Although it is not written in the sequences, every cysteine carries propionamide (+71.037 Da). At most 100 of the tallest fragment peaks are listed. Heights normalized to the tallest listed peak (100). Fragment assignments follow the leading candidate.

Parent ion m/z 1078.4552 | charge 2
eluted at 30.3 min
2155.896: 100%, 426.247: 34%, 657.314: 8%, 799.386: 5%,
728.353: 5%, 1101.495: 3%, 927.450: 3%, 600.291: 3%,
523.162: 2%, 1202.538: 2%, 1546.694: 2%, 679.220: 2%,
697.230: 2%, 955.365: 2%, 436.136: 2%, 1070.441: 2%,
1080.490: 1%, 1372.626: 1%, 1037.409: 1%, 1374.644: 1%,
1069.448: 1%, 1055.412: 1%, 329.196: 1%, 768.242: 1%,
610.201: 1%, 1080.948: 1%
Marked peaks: {"2155.896": "precursor", "426.247": "y4", "657.314": "y6", "799.386": "y8", "728.353": "y7", "1101.495": "y10", "927.450": "y9", "600.291": "y5", "523.162": "b4", "1202.538": "y11", "1546.694": "y15", "679.220": "b6-H2O", "697.230": "b6", "436.136": "b3", "1372.626": "y13", "1037.409": "b10-H2O", "1069.448": "precursor-H2O++", "1055.412": "b10", "329.196": "y3", "610.201": "b5"}
Leading candidate: CSCSSSSGLTCQAAGCPPGR
Posterior probability: 99%
Chemical formula: C82H138N28O32S4
Mass error: +2.0 ppm
From protein: IgGFc-binding protein (FCGBP, Q9Y6R7)
Protein's organism: Homo sapiens
Observed mass: 2154.896 Da

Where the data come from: Sample: Homo sapiens. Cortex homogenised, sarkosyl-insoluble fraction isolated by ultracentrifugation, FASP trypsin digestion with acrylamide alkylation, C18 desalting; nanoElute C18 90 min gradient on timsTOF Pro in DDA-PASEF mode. Conditions of this sample: material: cerebral cortex; clinical group: Alzheimer disease; extract: sarkosyl-insoluble fraction. Digestion: trypsin. Spectra were acquired on timsTOF Pro.